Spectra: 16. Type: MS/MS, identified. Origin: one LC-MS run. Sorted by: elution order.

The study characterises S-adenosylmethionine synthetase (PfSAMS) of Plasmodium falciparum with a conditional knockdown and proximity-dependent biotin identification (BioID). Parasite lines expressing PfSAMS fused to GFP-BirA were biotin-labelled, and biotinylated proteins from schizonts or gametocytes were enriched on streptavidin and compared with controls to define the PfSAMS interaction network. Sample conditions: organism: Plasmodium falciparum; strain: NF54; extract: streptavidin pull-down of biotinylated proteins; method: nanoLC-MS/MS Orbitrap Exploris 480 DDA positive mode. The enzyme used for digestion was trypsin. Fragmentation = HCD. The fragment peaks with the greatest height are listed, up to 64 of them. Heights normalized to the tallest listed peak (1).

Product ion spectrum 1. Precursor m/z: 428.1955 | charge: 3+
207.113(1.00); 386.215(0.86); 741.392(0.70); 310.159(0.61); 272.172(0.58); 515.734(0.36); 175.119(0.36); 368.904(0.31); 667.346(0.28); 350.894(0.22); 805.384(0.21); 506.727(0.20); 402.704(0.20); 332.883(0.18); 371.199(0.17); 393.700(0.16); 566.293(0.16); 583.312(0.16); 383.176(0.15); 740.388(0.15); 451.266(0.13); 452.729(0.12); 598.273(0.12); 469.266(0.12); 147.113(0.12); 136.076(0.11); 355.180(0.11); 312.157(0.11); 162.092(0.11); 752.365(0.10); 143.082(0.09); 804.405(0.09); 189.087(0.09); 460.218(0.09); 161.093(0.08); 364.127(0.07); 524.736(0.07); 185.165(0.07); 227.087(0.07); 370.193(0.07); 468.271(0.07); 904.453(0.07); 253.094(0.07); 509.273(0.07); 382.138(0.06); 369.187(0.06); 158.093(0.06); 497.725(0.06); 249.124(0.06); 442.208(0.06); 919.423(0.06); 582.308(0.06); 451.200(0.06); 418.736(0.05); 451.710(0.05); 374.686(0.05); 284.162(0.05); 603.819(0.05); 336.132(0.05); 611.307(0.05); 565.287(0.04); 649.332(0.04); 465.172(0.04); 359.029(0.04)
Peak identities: imm(Y) (136.08), y1-NH3 (158.09), y1 (175.12), a2 (207.11), internal-EDH-H2O (364.13), internal-EDH (382.14), y6-H2O++ (393.70), y6++ (402.70), y3 (451.27), y7++ (460.22), y8-H2O++ (515.73), y8++ (524.74), y4 (566.29), y9++ (598.27), y5-H2O (649.33), y5 (667.35), y6 (804.41), y7 (919.42)
Sequence: SFEDHTDYIR (very strong)

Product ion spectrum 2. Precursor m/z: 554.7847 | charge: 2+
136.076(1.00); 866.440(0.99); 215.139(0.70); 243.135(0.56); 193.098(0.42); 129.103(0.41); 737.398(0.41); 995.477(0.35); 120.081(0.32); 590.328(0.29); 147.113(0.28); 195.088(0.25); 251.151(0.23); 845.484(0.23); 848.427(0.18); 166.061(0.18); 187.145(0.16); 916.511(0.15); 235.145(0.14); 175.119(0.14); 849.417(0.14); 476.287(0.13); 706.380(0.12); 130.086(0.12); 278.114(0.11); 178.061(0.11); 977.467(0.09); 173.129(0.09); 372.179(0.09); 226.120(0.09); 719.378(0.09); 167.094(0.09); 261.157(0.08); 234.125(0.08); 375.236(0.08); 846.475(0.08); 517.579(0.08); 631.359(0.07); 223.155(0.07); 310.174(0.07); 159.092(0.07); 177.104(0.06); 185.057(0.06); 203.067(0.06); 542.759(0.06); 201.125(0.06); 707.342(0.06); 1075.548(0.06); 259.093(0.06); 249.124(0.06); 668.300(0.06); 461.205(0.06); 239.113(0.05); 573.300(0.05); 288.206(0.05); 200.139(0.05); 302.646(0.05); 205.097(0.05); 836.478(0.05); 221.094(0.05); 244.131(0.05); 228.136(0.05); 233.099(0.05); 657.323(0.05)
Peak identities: imm(F) (120.08), internal-SI-CO (173.13), y1 (175.12), internal-SI (201.13), a2 (215.14), b2 (243.14), internal-EE (259.09), y2 (288.21), b3 (372.18), y3 (375.24), y4 (476.29), y5-NH3 (573.30), y5 (590.33), y6 (737.40), y7-H2O (848.43), y7-NH3 (849.42), y7 (866.44), y8-H2O (977.47), y8 (995.48)
Sequence: LEEFNTSIR (very strong)

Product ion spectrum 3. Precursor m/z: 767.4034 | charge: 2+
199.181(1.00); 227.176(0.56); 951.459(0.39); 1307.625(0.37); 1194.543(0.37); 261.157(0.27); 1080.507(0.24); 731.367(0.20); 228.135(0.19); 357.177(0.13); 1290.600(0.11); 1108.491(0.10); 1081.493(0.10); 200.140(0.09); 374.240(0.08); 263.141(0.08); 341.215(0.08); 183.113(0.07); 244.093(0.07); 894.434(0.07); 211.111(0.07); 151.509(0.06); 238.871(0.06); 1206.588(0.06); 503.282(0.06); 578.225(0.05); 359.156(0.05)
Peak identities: a2 (199.18), internal-LN-CO (200.14), b2 (227.18), internal-LN (228.14), internal-NE (244.09), y2 (261.16), internal-LNE (357.18), y3 (374.24), y4 (503.28), y6 (731.37), y7 (894.43), y8 (951.46), y9 (1080.51), y10 (1194.54), y11-NH3 (1290.60), y11 (1307.63)
Sequence: IILNEGYNNEINK (very strong)

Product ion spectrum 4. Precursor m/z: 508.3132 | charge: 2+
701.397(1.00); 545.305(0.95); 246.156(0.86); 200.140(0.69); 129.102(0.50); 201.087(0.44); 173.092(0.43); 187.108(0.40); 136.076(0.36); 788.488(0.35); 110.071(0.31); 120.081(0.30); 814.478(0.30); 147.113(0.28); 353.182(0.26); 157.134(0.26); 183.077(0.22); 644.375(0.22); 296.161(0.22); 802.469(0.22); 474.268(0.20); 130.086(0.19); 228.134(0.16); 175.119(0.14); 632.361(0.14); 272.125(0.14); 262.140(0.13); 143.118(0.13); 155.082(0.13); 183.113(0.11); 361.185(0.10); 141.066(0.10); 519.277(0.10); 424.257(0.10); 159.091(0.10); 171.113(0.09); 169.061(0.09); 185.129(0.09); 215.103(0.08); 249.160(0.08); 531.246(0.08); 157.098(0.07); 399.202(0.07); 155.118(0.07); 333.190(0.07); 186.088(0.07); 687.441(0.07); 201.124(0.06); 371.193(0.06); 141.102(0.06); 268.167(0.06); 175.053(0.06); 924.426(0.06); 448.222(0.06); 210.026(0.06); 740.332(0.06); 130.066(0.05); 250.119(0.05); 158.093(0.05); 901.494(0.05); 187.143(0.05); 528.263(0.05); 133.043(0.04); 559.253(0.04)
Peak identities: y1-H2O (129.10), y1-NH3 (130.09), y1 (147.11), a2 (200.14), b2 (228.13), y6 (687.44), y7 (788.49)
Sequence: NITTVQVLK (strong)

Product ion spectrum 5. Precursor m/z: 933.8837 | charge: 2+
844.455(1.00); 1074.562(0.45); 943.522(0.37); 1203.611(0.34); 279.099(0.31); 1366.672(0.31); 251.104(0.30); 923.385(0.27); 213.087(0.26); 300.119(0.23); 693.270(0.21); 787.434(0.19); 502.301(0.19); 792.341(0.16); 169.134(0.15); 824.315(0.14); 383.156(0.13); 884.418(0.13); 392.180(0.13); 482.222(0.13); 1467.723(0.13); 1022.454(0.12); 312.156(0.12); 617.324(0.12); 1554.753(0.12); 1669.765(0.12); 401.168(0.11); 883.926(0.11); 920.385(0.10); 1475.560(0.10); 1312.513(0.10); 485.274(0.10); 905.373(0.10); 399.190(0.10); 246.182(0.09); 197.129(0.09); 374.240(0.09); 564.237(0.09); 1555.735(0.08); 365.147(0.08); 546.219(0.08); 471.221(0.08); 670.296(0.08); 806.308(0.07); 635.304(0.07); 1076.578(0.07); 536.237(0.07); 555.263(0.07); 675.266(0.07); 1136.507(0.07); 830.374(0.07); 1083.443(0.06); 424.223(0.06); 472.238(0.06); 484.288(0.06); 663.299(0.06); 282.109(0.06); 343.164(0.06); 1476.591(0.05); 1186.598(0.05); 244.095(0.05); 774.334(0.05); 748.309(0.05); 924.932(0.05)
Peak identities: a2 (251.10), b2 (279.10), b3 (392.18), y3 (424.22), y4 (555.26), y5 (670.30), y7 (920.39), y8 (1083.44), b10 (1312.51), y11 (1475.56)
Sequence: DYLYNDYSYDMNYK (strong)
Likely co-fragmented peptide: VPDSTYEMVGGLDQQVK, 2+, precursor 933.46. Ions: b2 (197.13), y2 (246.18), b3 (312.16), y3 (374.24), b4 (399.19), y4 (502.30), y5 (617.32), b6 (663.30), y7 (787.43), b7 (792.34), y8 (844.46), b8 (923.39), y9 (943.52), b9 (1022.45), y10 (1074.56), y11 (1203.61), y12 (1366.67), y13 (1467.72), y14 (1554.75)

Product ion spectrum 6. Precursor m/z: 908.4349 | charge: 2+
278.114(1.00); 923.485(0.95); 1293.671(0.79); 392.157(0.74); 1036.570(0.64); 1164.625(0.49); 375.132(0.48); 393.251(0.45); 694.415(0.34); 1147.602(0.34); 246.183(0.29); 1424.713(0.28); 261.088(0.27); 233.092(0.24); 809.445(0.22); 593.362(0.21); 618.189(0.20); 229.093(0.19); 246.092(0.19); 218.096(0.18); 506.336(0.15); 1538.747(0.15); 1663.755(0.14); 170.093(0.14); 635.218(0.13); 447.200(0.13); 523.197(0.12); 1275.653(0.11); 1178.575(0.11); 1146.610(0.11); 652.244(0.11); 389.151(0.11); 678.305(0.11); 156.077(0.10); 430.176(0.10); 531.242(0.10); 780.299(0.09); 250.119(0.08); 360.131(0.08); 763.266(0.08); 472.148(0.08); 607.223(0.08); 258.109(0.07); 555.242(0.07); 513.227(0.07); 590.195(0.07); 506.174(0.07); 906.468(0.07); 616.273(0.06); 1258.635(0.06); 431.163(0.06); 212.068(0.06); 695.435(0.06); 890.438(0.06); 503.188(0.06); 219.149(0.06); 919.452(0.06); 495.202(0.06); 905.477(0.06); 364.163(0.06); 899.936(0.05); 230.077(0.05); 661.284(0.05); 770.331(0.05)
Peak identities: internal-NM-CO (218.10), internal-NN (229.09), internal-ND (230.08), internal-NM (246.09), y2 (246.18), a2 (250.12), internal-EQ (258.11), b2-NH3 (261.09), b2 (278.11), a3 (364.16), b3-NH3 (375.13), internal-MEQ (389.15), b3 (392.16), y3 (393.25), a4 (495.20), b4-NH3 (506.17), y4 (506.34), b4 (523.20), y5 (593.36), b5-NH3 (635.22), b5 (652.24), y6 (694.42), b6 (780.30), y7 (809.45), y8-H2O (905.48), y8 (923.49), y9 (1036.57), y10-H2O (1146.61), y10-NH3 (1147.60), y10 (1164.63), y11-H2O (1275.65), y11 (1293.67), y12 (1424.71), y13 (1538.75)
Sequence: YNNMEQINDTSLFVK (very strong)

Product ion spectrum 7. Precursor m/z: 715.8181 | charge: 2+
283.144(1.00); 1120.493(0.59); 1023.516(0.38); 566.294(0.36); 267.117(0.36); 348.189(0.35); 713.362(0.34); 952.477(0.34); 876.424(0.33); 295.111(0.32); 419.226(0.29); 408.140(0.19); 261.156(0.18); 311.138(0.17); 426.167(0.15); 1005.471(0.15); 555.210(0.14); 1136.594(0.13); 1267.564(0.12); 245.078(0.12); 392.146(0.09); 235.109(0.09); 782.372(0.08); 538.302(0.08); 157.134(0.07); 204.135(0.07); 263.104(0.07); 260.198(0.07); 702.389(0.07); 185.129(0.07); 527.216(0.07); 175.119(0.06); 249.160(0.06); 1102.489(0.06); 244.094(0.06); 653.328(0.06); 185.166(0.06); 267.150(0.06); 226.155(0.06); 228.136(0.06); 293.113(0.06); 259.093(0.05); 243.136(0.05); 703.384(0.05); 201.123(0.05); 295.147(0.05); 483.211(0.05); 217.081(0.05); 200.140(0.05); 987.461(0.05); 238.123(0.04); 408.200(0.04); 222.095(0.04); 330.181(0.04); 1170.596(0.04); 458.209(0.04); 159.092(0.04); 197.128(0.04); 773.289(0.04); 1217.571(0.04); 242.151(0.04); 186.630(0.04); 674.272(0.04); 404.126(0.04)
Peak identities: y2 (204.14), internal-DE-CO (217.08), internal-FD-CO (235.11), internal-DE (245.08), y3 (261.16), internal-FD (263.10), internal-FF-CO (267.15), a2 (283.14), internal-EY (293.11), internal-FF (295.15), b2 (311.14), y4-H2O (330.18), y4 (348.19), internal-FDE (392.15), internal-DEY (408.14), y5 (419.23), b3 (426.17), internal-YFF (458.21), a4 (527.22), b4 (555.21), y6 (566.29), y7 (713.36), y8 (876.42), y9-H2O (987.46), y9 (1005.47), y10-H2O (1102.49), y10 (1120.49), y11 (1267.56)
Sequence: YFDEYFFASGGK (very strong)

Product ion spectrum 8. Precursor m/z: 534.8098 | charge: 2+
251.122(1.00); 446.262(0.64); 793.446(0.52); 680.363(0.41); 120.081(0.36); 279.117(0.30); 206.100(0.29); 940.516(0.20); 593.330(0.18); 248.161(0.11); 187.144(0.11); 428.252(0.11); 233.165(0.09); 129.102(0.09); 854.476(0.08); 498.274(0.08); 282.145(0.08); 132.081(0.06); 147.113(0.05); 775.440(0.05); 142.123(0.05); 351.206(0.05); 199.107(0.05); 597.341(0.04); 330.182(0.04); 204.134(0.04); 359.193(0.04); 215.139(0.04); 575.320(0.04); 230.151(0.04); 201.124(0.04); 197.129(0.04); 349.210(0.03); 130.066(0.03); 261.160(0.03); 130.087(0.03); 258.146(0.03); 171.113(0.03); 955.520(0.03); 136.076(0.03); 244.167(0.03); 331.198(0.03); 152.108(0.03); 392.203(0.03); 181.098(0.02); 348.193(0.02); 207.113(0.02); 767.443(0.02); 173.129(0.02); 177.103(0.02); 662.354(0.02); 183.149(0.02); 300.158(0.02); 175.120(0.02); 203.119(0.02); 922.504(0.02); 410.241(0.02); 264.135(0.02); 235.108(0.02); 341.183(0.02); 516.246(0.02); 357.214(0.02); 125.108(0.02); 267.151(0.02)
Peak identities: imm(F) (120.08), y1-H2O (129.10), y1-NH3 (130.09), y1 (147.11), a2 (187.14), b2-H2O (197.13), y2 (204.13), b2 (215.14), a4 (331.20), b4-H2O (341.18), y3 (351.21), b4 (359.19), y4 (498.27), y5 (597.34), y7 (767.44), y8 (854.48), b9 (922.50), y9 (955.52)
Sequence: LTSGIVFFGK (very strong)

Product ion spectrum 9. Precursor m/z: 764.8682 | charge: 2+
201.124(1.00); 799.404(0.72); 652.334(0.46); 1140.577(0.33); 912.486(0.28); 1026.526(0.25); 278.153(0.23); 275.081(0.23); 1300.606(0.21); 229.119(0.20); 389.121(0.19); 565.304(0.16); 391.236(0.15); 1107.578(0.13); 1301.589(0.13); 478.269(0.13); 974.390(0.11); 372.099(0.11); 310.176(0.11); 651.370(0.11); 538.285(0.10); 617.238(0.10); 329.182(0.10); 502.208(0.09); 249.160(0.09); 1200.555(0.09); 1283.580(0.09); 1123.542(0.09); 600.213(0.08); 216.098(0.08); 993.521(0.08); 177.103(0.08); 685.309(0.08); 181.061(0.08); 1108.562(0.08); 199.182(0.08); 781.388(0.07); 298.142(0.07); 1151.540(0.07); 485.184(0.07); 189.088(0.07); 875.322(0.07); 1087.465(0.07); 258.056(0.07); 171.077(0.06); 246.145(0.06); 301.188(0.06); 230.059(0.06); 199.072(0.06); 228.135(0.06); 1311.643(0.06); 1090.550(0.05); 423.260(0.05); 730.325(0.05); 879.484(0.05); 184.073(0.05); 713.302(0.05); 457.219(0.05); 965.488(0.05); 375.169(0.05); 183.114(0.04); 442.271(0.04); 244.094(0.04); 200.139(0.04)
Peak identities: internal-NL-CO (200.14), a2 (201.12), internal-NL (228.14), b2 (229.12), internal-C(+57.02)N (275.08), y2 (278.15), y3 (391.24), y4 (478.27), b4-H2O (485.18), internal-IC(+57.02)NN (502.21), y5 (565.30), b5-NH3 (600.21), b5 (617.24), y6 (652.33), b6-NH3 (713.30), b6 (730.33), y7-H2O (781.39), y7 (799.40), y8 (912.49), y9 (1026.53), y10-NH3 (1123.54), y10 (1140.58), y11-NH3 (1283.58), y11 (1300.61)
Sequence: DIC(+57.02)NNLFSSSLMK (strong)
Likely co-fragmented peptide: ESGFNNDLLDLYK, 2+, precursor 764.37. Ions: y2 (310.18), y3 (423.26), y4 (538.29), y5 (651.37), y7 (879.48), y8 (993.52), y9 (1107.58)

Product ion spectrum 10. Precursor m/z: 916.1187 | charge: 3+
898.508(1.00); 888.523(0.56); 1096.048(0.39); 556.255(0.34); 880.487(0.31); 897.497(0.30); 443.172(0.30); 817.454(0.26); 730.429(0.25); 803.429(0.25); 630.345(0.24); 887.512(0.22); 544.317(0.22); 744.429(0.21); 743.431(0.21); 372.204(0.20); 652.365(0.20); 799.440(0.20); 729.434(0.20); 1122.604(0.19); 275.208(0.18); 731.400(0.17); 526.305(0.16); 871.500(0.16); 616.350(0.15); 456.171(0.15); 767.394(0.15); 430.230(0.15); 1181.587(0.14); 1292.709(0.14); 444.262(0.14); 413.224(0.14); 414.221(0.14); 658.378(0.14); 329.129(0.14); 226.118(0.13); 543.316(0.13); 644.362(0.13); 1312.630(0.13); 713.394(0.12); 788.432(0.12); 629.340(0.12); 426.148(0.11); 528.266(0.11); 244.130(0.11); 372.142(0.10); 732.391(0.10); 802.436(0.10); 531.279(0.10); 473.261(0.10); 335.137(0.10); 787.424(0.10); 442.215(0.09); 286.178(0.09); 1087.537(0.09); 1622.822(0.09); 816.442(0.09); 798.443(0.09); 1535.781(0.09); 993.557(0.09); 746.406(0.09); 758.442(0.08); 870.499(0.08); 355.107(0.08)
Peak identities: y2 (275.21), internal-PC(+57.02)A (329.13), b3-NH3 (355.11), b4-NH3 (426.15), internal-PC(+57.02)AI (442.22), b4 (443.17), internal-PQDD (456.17), b5 (556.26), y5 (652.37), y6 (767.39), y7 (880.49), y8 (993.56), y19-NH3++ (1087.54), y19++ (1096.05), y9 (1122.60), y11 (1292.71), y13 (1535.78), y14 (1622.82)
Sequence: NPC(+57.02)AIPQDDLSNEGIEIIDYVDKK (strong)

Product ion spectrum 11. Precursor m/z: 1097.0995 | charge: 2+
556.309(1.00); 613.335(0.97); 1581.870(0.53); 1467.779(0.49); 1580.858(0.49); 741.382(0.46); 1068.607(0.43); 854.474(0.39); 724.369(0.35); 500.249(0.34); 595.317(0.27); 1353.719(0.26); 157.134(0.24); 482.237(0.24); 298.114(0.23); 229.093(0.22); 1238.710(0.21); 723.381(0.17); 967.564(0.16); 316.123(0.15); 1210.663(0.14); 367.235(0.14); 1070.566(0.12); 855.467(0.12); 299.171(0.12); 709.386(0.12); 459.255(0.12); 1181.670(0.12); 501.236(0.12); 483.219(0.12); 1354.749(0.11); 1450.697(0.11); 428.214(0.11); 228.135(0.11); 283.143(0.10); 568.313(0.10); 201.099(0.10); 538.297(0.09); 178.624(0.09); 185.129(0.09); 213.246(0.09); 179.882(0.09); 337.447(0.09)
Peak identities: a2 (157.13), b2 (185.13), internal-NN-CO (201.10), internal-IN (228.14), internal-NN (229.09), internal-NNS-H2O (298.11), b3 (299.17), internal-NNS (316.12), y5 (459.26), b5-H2O (482.24), b5-NH3 (483.22), b5 (500.25), y6-H2O (538.30), y6 (556.31), b6-H2O (595.32), b6 (613.34), b7-NH3 (709.39), y8-H2O (723.38), y8-NH3 (724.37), y8 (741.38), y9 (854.47), y10 (967.56), y11 (1068.61), y12 (1181.67), y13 (1238.71), y14 (1353.72), y15 (1467.78), b15 (1580.86), b15 13C (1581.87)
Sequence: AINNSILNDGITLIQGPPGTGK (very strong)

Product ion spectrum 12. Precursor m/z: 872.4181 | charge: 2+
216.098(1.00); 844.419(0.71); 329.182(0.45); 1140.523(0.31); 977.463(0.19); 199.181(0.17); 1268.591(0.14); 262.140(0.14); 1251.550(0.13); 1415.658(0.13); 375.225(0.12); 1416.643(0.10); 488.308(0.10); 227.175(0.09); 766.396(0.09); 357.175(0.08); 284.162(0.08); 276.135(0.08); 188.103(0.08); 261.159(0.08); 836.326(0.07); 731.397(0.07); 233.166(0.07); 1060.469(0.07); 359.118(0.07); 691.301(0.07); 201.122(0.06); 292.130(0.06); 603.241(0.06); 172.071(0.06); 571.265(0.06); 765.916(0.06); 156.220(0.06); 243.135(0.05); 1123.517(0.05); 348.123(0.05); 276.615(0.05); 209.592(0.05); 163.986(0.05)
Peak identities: a2 (188.10), internal-II-CO (199.18), b2 (216.10), internal-II (227.18), internal-LF-CO (233.17), internal-EI (243.14), internal-LF (261.16), y2 (262.14), internal-FQ (276.14), internal-QY (292.13), b3 (329.18), internal-NEI (357.18), internal-DNE (359.12), y3 (375.23), y4 (488.31), y6 (731.40), y8 (977.46), y9 (1140.52), y10-NH3 (1251.55), y10 (1268.59), y11 (1415.66)
Sequence: TNLFQYMDNEIIDK (very strong)

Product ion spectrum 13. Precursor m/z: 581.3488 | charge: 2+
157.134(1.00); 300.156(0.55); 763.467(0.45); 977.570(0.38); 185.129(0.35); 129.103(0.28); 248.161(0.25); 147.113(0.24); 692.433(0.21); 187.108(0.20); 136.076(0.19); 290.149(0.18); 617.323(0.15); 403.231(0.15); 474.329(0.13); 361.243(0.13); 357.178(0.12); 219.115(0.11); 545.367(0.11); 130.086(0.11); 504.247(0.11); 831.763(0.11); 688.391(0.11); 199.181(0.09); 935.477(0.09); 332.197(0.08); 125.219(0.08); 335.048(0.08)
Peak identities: y1-H2O (129.10), y1-NH3 (130.09), y1 (147.11), a2 (157.13), b2 (185.13), internal-AF (219.12), y2 (248.16), internal-AFA (290.15), b3 (300.16), internal-FAL (332.20), y3 (361.24), y4 (474.33), y5 (545.37), y6 (692.43), y7 (763.47), y9 (977.57)
Sequence: ALDVAFALITK (very strong)

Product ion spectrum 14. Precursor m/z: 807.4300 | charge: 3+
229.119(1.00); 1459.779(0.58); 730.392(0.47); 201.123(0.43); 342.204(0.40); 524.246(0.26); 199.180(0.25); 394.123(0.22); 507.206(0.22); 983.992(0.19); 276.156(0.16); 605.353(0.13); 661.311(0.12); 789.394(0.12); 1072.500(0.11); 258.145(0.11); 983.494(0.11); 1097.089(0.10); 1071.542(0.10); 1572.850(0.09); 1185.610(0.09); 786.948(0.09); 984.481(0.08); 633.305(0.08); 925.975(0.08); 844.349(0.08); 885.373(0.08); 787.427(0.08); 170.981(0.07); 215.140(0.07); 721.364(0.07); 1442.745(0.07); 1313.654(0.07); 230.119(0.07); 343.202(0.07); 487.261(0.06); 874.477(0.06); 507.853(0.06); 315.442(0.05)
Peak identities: a2 (201.12), b2 (229.12), b2 13C (230.12), y2-H2O (258.15), y2 (276.16), b3 (342.20), internal-DDY (394.12), internal-IDDY (507.21), y12++ (730.39), y13++ (786.95), y7 (874.48), y15++ (925.98), y16++ (983.49), y16++ 13C (983.99), y12-NH3 (1442.75), y12 (1459.78), y13 (1572.85)
Sequence: VELIDDYLPNNFIKDEIIEK (strong)

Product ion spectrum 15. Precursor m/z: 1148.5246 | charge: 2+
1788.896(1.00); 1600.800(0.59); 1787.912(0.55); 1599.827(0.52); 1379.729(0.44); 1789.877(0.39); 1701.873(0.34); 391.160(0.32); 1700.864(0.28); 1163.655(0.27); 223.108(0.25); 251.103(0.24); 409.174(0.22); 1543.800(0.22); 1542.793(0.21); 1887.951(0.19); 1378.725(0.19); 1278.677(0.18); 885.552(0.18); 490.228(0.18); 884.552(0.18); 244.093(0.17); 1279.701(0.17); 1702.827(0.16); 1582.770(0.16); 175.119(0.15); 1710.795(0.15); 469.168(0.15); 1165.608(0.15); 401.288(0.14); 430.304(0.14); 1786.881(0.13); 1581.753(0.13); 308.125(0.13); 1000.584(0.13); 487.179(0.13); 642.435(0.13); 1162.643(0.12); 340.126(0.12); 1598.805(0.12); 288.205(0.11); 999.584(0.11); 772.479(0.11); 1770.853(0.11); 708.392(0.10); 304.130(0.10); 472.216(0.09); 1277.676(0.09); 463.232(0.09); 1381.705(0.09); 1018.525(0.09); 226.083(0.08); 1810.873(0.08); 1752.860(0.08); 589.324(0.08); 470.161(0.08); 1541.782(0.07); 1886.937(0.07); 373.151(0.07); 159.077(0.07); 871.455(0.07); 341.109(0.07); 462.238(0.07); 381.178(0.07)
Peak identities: b2-H2O (226.08), b2 (244.09), b3-H2O (340.13), b3-NH3 (341.11), y4 (430.30), b4-H2O (469.17), b4 (487.18), y6 (708.39), y7 (871.46), y8 (1018.53), y9 (1165.61), y13 (1581.75), y14 (1710.80)
Sequence: ENNEVESDDVFFYYDGLIK (strong)

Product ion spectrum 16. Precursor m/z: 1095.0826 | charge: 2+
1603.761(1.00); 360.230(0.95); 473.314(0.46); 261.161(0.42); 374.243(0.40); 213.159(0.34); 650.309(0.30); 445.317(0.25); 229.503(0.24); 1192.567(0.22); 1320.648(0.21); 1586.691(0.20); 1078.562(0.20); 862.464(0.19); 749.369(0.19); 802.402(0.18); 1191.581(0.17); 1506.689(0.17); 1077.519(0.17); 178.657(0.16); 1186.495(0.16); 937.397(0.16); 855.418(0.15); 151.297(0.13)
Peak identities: b2 (213.16), internal-LF (261.16), b3 (360.23), internal-LFL (374.24), a4 (445.32), b4 (473.31), y6 (650.31), y7 (749.37), y8 (862.46), y11 (1191.58), y12 (1320.65), y13 (1506.69), y14 (1603.76)
Sequence: VLFLLPWENNTLVGTTDEK (very strong)